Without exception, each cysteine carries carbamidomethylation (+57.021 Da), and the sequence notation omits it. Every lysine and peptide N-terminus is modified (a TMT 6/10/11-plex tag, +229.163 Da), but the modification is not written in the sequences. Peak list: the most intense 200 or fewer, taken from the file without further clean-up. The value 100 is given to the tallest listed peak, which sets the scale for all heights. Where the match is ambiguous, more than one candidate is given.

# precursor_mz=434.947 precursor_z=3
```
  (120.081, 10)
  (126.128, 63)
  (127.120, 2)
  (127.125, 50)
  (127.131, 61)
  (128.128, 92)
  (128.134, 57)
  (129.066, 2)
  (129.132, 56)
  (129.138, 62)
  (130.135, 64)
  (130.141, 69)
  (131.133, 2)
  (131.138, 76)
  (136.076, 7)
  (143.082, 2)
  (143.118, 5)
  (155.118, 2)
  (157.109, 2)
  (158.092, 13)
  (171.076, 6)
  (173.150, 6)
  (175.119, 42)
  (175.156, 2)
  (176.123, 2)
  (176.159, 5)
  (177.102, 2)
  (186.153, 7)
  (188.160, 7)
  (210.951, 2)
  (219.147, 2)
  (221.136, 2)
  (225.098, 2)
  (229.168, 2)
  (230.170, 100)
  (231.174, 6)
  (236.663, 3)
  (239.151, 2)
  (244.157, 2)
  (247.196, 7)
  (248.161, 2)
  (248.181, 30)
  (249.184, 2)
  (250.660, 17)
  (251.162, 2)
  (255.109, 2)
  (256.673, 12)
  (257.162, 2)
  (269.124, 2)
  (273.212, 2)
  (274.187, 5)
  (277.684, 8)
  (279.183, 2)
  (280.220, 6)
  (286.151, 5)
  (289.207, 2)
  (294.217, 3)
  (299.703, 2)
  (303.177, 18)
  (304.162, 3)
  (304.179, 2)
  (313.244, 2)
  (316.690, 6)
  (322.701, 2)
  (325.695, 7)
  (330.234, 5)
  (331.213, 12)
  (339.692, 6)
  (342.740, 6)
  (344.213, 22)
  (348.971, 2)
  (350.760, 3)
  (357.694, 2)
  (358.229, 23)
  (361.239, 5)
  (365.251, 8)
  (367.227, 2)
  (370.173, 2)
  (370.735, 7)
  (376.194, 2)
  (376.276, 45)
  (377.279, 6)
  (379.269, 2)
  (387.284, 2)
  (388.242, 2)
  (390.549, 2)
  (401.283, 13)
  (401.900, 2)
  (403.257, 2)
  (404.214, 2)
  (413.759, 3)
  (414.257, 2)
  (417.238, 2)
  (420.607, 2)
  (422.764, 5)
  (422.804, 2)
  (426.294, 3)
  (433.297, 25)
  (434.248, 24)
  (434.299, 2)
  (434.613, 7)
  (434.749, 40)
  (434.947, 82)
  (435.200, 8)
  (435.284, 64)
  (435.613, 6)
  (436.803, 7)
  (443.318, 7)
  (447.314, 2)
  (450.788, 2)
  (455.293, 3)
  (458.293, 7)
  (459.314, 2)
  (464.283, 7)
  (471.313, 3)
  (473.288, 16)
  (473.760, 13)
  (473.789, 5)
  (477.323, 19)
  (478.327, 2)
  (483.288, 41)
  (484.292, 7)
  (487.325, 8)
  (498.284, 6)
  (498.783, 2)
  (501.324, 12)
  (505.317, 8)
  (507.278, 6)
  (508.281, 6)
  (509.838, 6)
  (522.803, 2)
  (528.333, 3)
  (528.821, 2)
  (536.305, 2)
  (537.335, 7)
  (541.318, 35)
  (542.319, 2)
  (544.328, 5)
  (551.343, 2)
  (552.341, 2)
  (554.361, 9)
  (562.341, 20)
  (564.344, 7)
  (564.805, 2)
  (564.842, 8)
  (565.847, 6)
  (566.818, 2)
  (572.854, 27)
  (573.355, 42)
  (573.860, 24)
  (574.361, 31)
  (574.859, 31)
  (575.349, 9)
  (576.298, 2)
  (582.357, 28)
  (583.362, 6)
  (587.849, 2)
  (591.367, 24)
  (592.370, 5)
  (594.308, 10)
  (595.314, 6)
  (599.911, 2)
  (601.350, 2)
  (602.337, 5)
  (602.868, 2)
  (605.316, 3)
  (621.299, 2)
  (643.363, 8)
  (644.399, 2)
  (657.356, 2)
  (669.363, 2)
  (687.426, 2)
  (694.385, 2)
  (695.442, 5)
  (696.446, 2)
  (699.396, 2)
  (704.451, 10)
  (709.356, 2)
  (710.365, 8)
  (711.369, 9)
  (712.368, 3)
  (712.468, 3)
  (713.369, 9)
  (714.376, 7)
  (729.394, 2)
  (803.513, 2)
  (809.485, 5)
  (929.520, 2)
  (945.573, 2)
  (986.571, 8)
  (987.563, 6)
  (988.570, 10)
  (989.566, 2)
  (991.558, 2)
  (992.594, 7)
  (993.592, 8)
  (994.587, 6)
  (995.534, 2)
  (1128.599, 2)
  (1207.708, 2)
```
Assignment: NRVINTK
Est. probability: 0.99
Elemental formula: C51[13C]8H105N15[15N]2O15
Calculated mass: 1301.8185 Da
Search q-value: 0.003
Source protein: Complement component C7 (C7, P10643)
Organism: Homo sapiens
Observed mass: 1301.819 Da
Fragment assignments:
m/z 126.128: reporter
m/z 127.120: reporter
m/z 127.125: reporter
m/z 127.131: reporter
m/z 128.128: reporter
m/z 128.134: reporter
m/z 129.132: reporter
m/z 129.138: reporter
m/z 130.135: reporter
m/z 130.141: reporter
m/z 131.133: reporter
m/z 131.138: reporter
m/z 230.170: cleaved tag
m/z 231.174: cleaved tag 13C
m/z 250.660: b2²⁺
m/z 251.162: b2²⁺ 13C
m/z 344.213: b1
m/z 376.276: y1
m/z 377.279: y1 13C
m/z 413.759: b5²⁺
m/z 414.257: b5²⁺ 13C
m/z 434.947: prec³⁺
m/z 435.284: prec³⁺ 13C
m/z 459.314: y2-H2O
m/z 464.283: b6²⁺
m/z 471.313: y6-H2O²⁺
m/z 477.323: y2
m/z 478.327: y2 13C
m/z 483.288: b2-NH3
m/z 484.292: b2-NH3 13C
m/z 573.355: y3-H2O
m/z 574.361: y3-H2O 13C
m/z 582.357: b3-NH3
m/z 583.362: b3-NH3 13C
m/z 591.367: y3
m/z 592.370: y3 13C
m/z 687.426: y4-NH3
m/z 695.442: b4-NH3
m/z 696.446: b4-NH3 13C
m/z 704.451: y4
m/z 712.468: b4
m/z 803.513: y5
m/z 809.485: b5-NH3

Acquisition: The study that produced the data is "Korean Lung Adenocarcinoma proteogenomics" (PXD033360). Origin (species): Homo sapiens. Recorded for this sample: material: lung tissue; clinical group: never-smoker lung adenocarcinoma without EGFR or ALK alteration; extract: tryptic peptides, high-pH reversed-phase fraction, global proteome; fraction: 10. Digestion was done with trypsin. The spectra come from Q Exactive, and fragmentation was by HCD.